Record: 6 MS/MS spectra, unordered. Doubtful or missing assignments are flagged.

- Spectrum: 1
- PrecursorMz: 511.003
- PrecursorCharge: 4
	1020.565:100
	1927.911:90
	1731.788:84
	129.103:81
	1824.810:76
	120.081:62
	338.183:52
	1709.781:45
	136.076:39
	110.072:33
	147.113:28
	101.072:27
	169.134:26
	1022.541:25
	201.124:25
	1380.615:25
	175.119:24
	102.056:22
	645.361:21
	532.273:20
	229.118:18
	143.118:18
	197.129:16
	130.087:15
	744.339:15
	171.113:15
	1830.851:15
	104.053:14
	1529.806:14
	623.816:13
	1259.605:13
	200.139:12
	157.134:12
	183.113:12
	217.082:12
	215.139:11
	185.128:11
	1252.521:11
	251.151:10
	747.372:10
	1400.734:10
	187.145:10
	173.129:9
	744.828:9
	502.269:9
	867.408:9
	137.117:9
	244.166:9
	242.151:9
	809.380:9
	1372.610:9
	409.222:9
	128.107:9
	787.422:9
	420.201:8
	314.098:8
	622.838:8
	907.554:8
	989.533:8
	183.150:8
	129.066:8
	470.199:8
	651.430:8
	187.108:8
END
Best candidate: IPVDEIDRPGSFASHMNR, 0.55 or TVSESSLSNSRGDGKYEPK, 0.15 or something else, 0.30
The fragments do not clearly separate these candidates.
Fragment matches for the leading candidate:
mz,ion
175.119,y1
420.201,y3
1259.605,y11
1731.788,y15
1830.851,y16
1927.911,y17
183.150,a2
102.056,imm E
104.053,imm M
110.072,imm H
120.081,imm F

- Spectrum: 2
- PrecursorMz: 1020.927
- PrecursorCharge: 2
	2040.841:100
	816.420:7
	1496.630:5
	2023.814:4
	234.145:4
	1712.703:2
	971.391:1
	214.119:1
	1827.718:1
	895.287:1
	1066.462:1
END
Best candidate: VNDTDTDVDDREESSESK, 0.90
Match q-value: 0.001; Source protein: Shugoshin 1 (SGO1, A0A8V0XA15); Protein's organism: Gallus gallus; Stretches of unproven order: T4-D5, T6-D9, D10-E16, S17-K18
Fragment matches:
mz,ion
234.145,y2
1066.462,y9
1496.630,y13
1712.703,y15
1827.718,y16
971.391,y17²⁺
214.119,b2
2040.841,precursor

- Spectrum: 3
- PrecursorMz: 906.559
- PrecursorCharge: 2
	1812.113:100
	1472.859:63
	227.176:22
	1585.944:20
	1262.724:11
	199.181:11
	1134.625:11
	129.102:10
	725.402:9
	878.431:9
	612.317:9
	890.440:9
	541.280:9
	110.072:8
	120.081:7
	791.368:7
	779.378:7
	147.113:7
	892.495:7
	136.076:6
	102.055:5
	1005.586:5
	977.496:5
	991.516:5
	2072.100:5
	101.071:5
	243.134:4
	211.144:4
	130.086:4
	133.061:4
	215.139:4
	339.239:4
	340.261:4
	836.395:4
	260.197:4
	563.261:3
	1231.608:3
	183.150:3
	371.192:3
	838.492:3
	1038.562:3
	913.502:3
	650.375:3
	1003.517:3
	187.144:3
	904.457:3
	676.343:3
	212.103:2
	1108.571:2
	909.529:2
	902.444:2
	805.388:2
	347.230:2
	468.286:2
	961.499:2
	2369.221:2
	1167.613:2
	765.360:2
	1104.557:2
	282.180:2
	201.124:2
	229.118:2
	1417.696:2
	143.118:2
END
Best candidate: LILPLKEILETTTSLK, 0.99
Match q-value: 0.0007; Source protein: UTP20 small subunit processome component (UTP20, A0A8V0YC22); Protein's organism: Gallus gallus; Stretches of unproven order: P4-L5, L9-E10
Fragment matches:
mz,ion
147.113,y1
260.197,y2
347.230,y3
650.375,y6
892.495,y8
1005.586,y9
1134.625,y10
1262.724,y11
1472.859,y13
1585.944,y14
227.176,b2
340.261,b3
129.102,y1-H2O
130.086,y1-NH3
199.181,a2
1812.113,precursor
339.239,internal PLK
102.055,imm E

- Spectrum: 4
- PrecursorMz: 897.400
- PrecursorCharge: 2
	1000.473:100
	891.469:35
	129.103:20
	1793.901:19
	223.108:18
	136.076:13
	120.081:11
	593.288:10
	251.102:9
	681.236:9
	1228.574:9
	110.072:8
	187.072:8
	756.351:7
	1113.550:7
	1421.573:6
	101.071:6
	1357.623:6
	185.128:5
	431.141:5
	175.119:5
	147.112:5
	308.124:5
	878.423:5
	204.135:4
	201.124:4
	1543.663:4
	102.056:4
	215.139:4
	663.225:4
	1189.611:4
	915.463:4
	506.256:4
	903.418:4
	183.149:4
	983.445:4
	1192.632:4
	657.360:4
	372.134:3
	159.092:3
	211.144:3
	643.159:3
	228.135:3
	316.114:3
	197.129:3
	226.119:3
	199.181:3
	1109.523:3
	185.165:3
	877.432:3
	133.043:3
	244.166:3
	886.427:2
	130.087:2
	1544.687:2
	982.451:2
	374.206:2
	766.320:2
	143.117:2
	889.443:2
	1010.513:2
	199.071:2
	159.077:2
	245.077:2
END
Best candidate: SYGEEDIPFYSNSTGK, 0.99
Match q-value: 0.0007; Source protein: Histone-lysine N-methyltransferase (KMT2A, A0A8V0ZWT3); Protein's organism: Gallus gallus; Stretches of unproven order: S1-Y2, N12-T14
Fragment matches:
mz,ion
147.112,y1
204.135,y2
506.256,y5
593.288,y6
756.351,y7
903.418,y8
1000.473,y9
1113.550,y10
1228.574,y11
1357.623,y12
251.102,b2
308.124,b3
681.236,b6
129.103,y1-H2O
130.087,y1-NH3
374.206,y4-H2O
983.445,y9-NH3
663.225,b6-H2O
223.108,a2
159.077,internal TG
183.149,internal IP-CO
187.072,internal GE
211.144,internal IP
245.077,internal ED
316.114,internal GEE
431.141,internal GEED
102.056,imm E
120.081,imm F
136.076,imm Y

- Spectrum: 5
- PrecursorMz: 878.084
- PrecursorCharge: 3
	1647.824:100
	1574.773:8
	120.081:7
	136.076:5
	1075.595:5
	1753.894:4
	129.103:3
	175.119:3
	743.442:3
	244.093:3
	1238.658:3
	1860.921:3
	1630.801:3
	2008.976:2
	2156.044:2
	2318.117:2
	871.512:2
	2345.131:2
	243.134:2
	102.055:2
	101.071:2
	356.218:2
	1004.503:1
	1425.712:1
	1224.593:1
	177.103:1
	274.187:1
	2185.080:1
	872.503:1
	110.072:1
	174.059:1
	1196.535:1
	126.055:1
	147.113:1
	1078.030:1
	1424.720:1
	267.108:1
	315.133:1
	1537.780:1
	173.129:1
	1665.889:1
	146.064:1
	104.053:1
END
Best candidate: DGAAYFFGPIFIHPEETEHEPTK, 0.90
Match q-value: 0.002; Source protein: Protein polybromo-1 (PBRM1, Q90941); Protein's organism: Gallus gallus; Stretches of unproven order: D1-A3, G8-H13, P14-T22
Fragment matches:
mz,ion
147.113,y1
1196.535,y10
1860.921,y16
1004.503,y17²⁺
1078.030,y18²⁺
2318.117,y19
244.093,b3
315.133,b4
129.103,y1-H2O
102.055,imm E
110.072,imm H
120.081,imm F
136.076,imm Y

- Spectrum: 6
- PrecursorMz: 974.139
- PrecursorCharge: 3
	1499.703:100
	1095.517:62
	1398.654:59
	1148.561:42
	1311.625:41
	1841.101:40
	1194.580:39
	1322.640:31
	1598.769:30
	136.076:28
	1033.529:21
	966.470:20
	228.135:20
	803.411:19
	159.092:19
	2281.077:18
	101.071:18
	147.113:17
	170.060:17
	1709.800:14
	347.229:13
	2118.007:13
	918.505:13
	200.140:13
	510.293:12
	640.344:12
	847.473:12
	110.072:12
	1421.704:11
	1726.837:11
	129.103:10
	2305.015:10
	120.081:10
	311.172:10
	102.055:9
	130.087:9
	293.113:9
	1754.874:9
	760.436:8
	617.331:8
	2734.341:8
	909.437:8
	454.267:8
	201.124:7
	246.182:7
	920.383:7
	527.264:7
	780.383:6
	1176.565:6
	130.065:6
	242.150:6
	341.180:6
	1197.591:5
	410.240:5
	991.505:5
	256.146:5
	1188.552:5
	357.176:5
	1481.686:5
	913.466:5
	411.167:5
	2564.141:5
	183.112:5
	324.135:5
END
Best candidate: WPGSVLYYEVQVTSYDDASHLYTVK, 0.99
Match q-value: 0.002; Stretches of unproven order: P2-V5, H20-L21
Fragment matches:
mz,ion
147.113,y1
246.182,y2
347.229,y3
510.293,y4
760.436,y6
847.473,y7
918.505,y8
1033.529,y9
1148.561,y10
1311.625,y11
1398.654,y12
1499.703,y13
1598.769,y14
1726.837,y15
913.466,y16²⁺
2118.007,y18
2281.077,y19
1197.591,y20²⁺
2734.341,y24
527.264,b5
640.344,b6
803.411,b7
966.470,b8
1095.517,b9
1194.580,b10
1322.640,b11
1421.704,b12
129.103,y1-H2O
130.087,y1-NH3
1481.686,y13-H2O
1709.800,y15-NH3
1176.565,b10-H2O
256.146,a2
183.112,internal VT-H2O
200.140,internal VQ-CO
201.124,internal VT
228.135,internal VQ
293.113,internal YE
341.180,internal PGSV
357.176,internal EVQ
454.267,internal PGSVL
617.331,internal PGSVLY
101.071,imm Q
102.055,imm E
110.072,imm H
136.076,imm Y
159.092,imm W

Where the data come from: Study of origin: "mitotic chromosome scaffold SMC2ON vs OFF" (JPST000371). Organism: Gallus gallus. Digestion of the proteins employed trypsin. Acquisition was done on LTQ Orbitrap Velos.